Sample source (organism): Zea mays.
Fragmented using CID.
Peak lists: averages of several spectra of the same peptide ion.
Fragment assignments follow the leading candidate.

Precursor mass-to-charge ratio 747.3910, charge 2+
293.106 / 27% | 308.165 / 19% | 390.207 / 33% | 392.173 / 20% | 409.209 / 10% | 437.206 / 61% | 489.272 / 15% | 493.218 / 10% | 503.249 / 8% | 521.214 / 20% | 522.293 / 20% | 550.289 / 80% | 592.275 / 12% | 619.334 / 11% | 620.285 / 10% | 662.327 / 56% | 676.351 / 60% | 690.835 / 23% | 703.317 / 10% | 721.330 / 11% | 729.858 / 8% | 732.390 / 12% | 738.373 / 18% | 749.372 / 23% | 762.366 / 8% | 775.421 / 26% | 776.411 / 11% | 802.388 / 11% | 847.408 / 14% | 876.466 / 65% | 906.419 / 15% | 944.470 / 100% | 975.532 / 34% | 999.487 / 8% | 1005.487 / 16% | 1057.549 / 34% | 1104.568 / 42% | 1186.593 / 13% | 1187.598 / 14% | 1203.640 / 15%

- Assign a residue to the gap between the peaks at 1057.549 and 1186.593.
  The residue mass of glutamate (E) is 129.043, which matches the gap of 129.044.

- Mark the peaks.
  y3 +WGK	390.207
y4 +V	489.272
y7 +GSV	732.390
y8 +D	847.408
y9 +P	944.470
y10 +L	1057.549
y11 +E	1186.593
y12²⁺ +H	662.327
y13²⁺ +G	690.835
b3 +IGH	308.165
b4 +E	437.206
b5 +L	550.289
b7 +PD	762.366
b9 +GS	906.419
b10 +V	1005.487
b10²⁺	503.249
a4	409.209
a5	522.293
precursor-H2O²⁺	738.373
y11 13C	1187.598

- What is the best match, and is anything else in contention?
    IGHELPDGSVVWGK (prob. 0.99)

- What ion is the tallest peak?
  mz=944.470; ion=y9; description=the last 9 residues (PDGSVVWGK), charge 1+